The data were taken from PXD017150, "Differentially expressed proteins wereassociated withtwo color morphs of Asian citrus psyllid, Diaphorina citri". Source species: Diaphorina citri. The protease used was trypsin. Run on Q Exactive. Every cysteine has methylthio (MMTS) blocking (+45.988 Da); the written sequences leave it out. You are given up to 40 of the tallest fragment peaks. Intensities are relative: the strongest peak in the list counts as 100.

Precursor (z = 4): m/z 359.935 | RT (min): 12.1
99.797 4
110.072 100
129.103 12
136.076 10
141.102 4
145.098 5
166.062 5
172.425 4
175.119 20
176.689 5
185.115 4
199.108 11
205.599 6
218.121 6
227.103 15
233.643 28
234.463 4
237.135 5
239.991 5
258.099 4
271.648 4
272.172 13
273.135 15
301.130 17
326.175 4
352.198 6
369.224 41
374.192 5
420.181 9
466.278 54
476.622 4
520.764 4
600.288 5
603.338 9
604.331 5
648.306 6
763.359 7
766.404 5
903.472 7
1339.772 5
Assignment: APEVHHYHPPPR - confident, 99%
Calculated monoisotopic mass: 1435.7109 Da
Explained intensity: 78%
Source protein: Uncharacterized protein LOC103524647 isoform X1 (LOC103524647, A0A1S3DUM4)
Position in protein: 58-69
Organism: Diaphorina citri
Measured neutral mass: 1435.711 Da
Stretches of unproven order: A1-V4
Matched peaks: H immonium at 110.072 | Y immonium at 136.076 | a2 at 141.102 | y1 at 175.119 | y3^2+ at 185.115 | int PE-CO at 199.108 | int PE at 227.103 | y4^2+ at 233.643 | int VH at 237.135 | y2 at 272.172 | int HY-CO at 273.135 | int HY at 301.130 | y3-NH3 at 352.198 | y3 at 369.224 | int VHH at 374.192 | y4 at 466.278 | y8^2+ at 520.764 | int PEVHH at 600.288 | y5 at 603.338 | int PEVHHY at 763.359 | y6 at 766.404